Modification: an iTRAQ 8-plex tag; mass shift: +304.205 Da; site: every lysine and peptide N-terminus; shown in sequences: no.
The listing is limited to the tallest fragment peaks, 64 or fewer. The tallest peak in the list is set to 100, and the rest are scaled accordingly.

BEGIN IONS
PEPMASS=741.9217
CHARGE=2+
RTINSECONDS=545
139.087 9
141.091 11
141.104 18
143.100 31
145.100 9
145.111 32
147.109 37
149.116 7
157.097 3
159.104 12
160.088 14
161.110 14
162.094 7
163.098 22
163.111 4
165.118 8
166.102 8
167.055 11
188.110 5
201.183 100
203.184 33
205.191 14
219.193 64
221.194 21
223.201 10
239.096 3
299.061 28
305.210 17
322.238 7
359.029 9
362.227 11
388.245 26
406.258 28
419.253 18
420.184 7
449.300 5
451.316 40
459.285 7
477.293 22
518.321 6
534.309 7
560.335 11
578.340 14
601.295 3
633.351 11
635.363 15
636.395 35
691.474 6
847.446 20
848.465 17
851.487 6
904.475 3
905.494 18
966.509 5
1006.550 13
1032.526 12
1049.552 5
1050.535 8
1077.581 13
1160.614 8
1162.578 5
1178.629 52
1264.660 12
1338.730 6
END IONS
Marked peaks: 305.210 intact tag | 406.258 b1 | 449.300 a2 | 451.316 y1 | 459.285 b2-H2O | 477.293 b2 | 560.335 b3-H2O | 578.340 b3 | 635.363 b4 | 636.395 y3 | 847.446 b6 | 848.465 y5 | 904.475 b7 | 905.494 y6 | 1006.550 y7 | 1032.526 b8 | 1077.581 y8
Top hit: TATGPDGQK
Estimated confidence: 99%
Modifications: only the fixed ones
Chemical formula: C49[13C]14H107N17[15N]2O21
Monoisotopic mass: 1481.8299 Da
Precursor error: -0.7 ppm
Precursor neutral mass: 1481.829 Da
Order not fixed by the main ion series: P5-D6

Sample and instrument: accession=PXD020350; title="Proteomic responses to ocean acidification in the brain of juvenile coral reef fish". This sample is of Acanthochromis polyacanthus origin. Recorded for this sample: material: whole brain; time: juvenile, 5 weeks old; extract: protein, tryptic peptides, SCX fractionated; mixed channels: control and elevated CO2 (short-term, long-term, inter-generational) for sensitive and tolerant parental phenotypes. The digesting enzyme was trypsin. Spectra were acquired on Q Exactive HF.